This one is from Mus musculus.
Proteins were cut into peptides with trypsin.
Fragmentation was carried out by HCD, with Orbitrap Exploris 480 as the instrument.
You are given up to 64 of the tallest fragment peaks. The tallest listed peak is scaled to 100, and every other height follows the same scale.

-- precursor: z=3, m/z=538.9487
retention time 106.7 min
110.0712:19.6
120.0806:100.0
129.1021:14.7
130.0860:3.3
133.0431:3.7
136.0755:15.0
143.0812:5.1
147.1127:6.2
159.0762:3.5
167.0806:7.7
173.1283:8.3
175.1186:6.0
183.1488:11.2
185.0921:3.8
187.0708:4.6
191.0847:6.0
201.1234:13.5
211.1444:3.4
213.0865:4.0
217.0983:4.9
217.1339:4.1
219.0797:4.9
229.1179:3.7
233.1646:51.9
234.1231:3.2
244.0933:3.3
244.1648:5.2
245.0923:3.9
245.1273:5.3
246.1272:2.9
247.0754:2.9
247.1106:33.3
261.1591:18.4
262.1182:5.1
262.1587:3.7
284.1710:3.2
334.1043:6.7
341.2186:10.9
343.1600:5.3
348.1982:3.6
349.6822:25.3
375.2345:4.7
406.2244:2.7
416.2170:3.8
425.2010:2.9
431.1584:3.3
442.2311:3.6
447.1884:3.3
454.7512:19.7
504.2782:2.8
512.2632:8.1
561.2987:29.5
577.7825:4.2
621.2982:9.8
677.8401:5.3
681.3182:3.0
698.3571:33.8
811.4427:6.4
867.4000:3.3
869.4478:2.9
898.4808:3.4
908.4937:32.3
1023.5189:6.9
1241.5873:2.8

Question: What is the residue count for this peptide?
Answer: 14 residues long.

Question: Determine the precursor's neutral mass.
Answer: 1613.824 Da, which is the difference m/z − 1.00728 multiplied by 3.

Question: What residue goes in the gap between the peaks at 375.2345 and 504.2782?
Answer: Spacing 129.0437 -> glutamate (E), residue mass 129.0426.

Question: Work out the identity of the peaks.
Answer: 175.1186 y1; 375.2345 y3; 504.2782 y4; 561.2987 y5; 698.3571 y6; 349.6822 y6(2+); 811.4427 y7; 406.2244 y7(2+); 908.4937 y8; 454.7512 y8(2+); 1023.5189 y9; 512.2632 y9(2+); 577.7825 y10(2+); 1241.5873 y11; 621.2982 y11(2+); 677.8401 y12(2+); 261.1591 b2; 245.1273 y2-NH3; 233.1646 a2; 159.0762 int. GE-CO; 173.1283 int. LS-CO; 183.1488 int. PI-CO; 185.0921 int. DP-CO; 187.0708 int. GE; 191.0847 int. SM-CO; 201.1234 int. LS; 211.1444 int. PI; 213.0865 int. DP; 219.0797 int. SM; 247.0754 int. MD; 334.1043 int. SMD; 431.1584 int. SMDP; 447.1884 int. LSMD; 110.0712 immonium H; 120.0806 immonium F

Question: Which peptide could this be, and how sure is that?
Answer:
* LFLSMDPIHGEISR, near certain

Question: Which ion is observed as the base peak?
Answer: m/z 120.0806 is immonium F: the immonium ion of phenylalanine.

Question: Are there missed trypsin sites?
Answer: No missed cleavages.